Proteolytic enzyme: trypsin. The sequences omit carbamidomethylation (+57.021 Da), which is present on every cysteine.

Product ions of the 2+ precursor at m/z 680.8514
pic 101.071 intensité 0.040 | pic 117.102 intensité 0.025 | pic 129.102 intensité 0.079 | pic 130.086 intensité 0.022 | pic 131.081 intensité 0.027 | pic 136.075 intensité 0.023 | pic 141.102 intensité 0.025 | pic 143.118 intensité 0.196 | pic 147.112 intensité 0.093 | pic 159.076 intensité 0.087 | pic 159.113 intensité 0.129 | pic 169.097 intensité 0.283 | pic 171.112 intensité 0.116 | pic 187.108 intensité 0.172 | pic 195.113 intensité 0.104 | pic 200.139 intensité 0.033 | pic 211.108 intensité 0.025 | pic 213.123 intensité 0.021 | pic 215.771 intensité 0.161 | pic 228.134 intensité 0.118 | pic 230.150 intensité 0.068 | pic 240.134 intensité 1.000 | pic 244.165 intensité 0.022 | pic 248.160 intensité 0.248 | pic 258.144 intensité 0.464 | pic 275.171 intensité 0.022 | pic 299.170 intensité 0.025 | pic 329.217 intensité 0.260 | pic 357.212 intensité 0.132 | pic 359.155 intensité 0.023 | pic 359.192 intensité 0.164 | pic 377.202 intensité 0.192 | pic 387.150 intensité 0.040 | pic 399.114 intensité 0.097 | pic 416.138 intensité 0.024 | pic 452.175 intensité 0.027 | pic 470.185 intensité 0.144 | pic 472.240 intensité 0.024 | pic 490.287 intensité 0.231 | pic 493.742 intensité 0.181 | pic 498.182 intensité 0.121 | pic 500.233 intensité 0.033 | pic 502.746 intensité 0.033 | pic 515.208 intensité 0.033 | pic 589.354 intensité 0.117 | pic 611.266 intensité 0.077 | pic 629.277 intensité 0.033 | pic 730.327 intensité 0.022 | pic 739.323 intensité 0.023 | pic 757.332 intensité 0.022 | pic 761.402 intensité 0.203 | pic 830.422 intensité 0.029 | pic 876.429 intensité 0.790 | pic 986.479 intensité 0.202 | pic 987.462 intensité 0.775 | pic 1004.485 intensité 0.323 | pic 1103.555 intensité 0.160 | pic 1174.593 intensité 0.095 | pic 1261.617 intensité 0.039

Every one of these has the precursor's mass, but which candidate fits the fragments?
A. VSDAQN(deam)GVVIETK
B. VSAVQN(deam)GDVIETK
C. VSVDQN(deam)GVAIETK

Answer: B
Totals of matched b and y ions: 8 for A, 15 for B and 7 for C.

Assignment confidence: confident, 99%
Assigned peaks: 147.112 [y1] | 248.160 [y2] | 377.202 [y3] | 490.287 [y4] | 589.354 [y5] | 761.402 [y7] | 876.429 [y8] | 1004.485 [y9] | 502.746 [y9++] | 1103.555 [y10] | 1174.593 [y11] | 1261.617 [y12] | 187.108 [b2] | 258.144 [b3] | 357.212 [b4] | 129.102 [y1-H2O] | 130.086 [y1-NH3] | 359.192 [y3-H2O] | 986.479 [y9-H2O] | 987.462 [y9-NH3] | 493.742 [y9-H2O++] | 169.097 [b2-H2O] | 240.134 [b3-H2O] | 159.113 [a2] | 230.150 [a3] | 329.217 [a4] | 131.081 [int. SA-CO] | 143.118 [int. AV-CO] | 159.076 [int. SA] | 171.112 [int. AV] | 200.139 [int. VQ-CO] | 228.134 [int. VQ] | 299.170 [int. AVQ] | 387.150 [int. N(deam)GDV] | 416.138 [int. QN(deam)GD] | 101.071 [Q immonium]